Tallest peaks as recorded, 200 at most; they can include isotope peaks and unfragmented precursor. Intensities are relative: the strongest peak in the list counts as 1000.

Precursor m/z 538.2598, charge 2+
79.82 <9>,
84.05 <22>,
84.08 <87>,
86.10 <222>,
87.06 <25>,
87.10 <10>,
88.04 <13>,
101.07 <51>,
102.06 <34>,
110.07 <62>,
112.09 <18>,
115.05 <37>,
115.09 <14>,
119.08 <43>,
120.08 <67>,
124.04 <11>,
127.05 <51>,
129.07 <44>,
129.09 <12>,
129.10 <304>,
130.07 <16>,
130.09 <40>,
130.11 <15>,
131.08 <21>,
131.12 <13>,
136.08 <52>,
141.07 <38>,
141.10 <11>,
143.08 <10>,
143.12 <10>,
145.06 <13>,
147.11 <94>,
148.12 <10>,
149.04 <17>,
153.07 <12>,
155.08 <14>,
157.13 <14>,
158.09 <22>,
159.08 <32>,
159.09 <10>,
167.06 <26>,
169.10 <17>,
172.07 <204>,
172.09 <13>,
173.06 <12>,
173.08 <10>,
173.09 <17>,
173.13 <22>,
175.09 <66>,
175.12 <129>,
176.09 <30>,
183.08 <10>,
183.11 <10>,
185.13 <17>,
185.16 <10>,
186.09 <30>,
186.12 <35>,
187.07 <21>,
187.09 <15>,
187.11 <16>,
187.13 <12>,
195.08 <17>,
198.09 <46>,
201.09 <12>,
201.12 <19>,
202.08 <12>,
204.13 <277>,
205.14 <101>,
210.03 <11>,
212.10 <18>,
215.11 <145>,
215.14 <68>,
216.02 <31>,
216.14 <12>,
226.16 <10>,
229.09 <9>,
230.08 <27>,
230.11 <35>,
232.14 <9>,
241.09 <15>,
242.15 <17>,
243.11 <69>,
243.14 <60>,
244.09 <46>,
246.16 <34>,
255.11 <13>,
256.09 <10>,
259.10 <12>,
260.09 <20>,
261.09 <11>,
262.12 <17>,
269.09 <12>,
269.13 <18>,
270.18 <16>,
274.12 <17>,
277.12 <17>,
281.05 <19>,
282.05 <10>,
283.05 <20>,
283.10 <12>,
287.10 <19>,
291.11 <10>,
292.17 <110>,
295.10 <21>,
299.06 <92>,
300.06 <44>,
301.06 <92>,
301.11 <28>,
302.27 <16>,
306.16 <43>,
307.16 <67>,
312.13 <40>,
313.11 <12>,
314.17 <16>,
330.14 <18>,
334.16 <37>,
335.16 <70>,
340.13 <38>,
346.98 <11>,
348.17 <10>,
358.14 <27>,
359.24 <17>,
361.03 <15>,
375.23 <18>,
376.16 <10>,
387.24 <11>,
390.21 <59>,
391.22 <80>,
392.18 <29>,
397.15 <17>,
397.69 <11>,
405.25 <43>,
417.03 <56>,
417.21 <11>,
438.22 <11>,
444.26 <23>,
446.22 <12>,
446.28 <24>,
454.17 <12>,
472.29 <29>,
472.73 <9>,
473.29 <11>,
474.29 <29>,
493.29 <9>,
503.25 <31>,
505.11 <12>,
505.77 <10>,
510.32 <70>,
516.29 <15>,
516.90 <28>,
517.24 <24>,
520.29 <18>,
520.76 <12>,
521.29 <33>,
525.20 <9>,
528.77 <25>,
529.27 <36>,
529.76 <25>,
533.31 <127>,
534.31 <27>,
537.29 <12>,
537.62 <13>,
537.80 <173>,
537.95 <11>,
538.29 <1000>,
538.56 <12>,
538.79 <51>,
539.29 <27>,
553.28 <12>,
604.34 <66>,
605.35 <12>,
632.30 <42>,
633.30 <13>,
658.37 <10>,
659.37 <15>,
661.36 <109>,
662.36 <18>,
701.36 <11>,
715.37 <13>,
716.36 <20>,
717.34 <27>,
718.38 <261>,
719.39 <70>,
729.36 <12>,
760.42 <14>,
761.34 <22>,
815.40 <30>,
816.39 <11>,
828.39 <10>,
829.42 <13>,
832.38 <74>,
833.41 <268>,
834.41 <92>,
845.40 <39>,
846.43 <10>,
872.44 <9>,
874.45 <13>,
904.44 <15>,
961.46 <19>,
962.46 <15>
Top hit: GGGADGGASSLAR
ID confidence: 99%
Competing matches: none
Mods: none
Chemical formula: C41H70N16O18
Mass error: -0.3 ppm
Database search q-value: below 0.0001
Taxon: Ectocarpus siliculosus
Observed mass: 1074.505 Da
Peak assignments:
ion	m/z
imm L/I	86.10
a2	87.06
imm L/I iso1	87.10
imm D	88.04
imm R-NH3	112.09
b2	115.05
y1-NH3	158.09
b3	172.07
b3 iso1	173.08
y1	175.12
internal GGA	186.09
a4	215.11
internal DGG	230.08
b4	243.11
internal GAD	244.09
y2	246.16
internal GGAD	301.11
a5	330.14
b5-H2O	340.13
b5	358.14
y3	359.24
b6-H2O	397.15
y9++	417.21
b7-H2O	454.17
b8-H2O	525.20
y5	533.31
y5 iso1	534.31
y6	604.34
y7	661.36
y8-NH3	701.36
y8	718.38
y8 iso1	719.39
y9-H2O	815.40
y9-NH3	816.39
y9	833.41
y9 iso1	834.41
y10	904.44

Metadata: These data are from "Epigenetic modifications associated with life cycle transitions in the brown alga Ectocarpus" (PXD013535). Organism of origin: Ectocarpus siliculosus. Sample details: strain: Ec32; material: histones from isolated nuclei; extract: acid-extracted histones, SDS-PAGE gel band, protease digest. The protein sample was treated with trypsin for digestion. Mass spectrometer: Q Exactive HF-X. Fragmentation method: HCD.